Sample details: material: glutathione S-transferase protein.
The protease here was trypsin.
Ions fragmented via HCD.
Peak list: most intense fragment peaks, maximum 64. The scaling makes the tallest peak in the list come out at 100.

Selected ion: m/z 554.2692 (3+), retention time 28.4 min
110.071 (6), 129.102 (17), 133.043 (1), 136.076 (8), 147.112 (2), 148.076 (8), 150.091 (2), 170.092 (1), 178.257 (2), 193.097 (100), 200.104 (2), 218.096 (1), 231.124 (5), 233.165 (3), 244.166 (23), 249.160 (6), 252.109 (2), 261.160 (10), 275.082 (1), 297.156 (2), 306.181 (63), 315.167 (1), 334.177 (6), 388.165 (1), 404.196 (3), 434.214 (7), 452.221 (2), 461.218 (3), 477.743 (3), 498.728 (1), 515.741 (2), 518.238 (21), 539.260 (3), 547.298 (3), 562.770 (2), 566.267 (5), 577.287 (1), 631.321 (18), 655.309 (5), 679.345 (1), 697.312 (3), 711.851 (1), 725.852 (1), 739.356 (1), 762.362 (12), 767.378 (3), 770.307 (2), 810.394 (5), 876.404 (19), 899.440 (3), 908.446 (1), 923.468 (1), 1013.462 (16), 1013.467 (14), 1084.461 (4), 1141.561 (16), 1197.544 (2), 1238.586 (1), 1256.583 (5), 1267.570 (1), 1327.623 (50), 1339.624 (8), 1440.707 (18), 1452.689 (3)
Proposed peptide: [Carbamidomethyl]-YIADKHNMLGGC[Carbamidomethyl]PK
P(correct): 0.80
Identified fragments:
110.071 6 imm(H)
129.102 17 y1-H2O
133.043 1 imm(C(cam))
136.076 8 imm(Y)
147.112 2 y1
148.076 8 ?
150.091 2 ?
170.092 1 ?
178.257 2 ?
193.097 100 a1
200.104 2 ?
218.096 1 ?
231.124 5 ?
233.165 3 ?
244.166 23 y2
249.160 6 ?
252.109 2 internal-HN
261.160 10 ?
275.082 1 internal-GGC[Carbamidomethyl]
297.156 2 ?
306.181 63 a2
315.167 1 internal-ADK
334.177 6 b2
388.165 1 internal-LGGC[Carbamidomethyl]
404.196 3 y3
434.214 7 ?
452.221 2 internal-ADKH
461.218 3 y4
477.743 3 ?
498.728 1 y9-NH3(2+)
515.741 2 b8(2+)
518.238 21 y5
539.260 3 ?
547.298 3 ?
562.770 2 y10-NH3(2+)
566.267 5 ?
577.287 1 ?
631.321 18 y6
655.309 5 y12-H2O(2+)
679.345 1 ?
697.312 3 ?
711.851 1 y13-H2O(2+)
725.852 1 ?
739.356 1 ?
762.362 12 y7
767.378 3 b6-H2O
770.307 2 ?
810.394 5 ?
876.404 19 y8
899.440 3 b7
908.446 1 ?
923.468 1 ?
1013.462 16 ?
1013.467 14 y9
1084.461 4 ?
1141.561 16 y10
1197.544 2 ?
1238.586 1 y11-H2O
1256.583 5 y11
1267.570 1 ?
1327.623 50 y12
1339.624 8 ?
1440.707 18 y13
1452.689 3 ?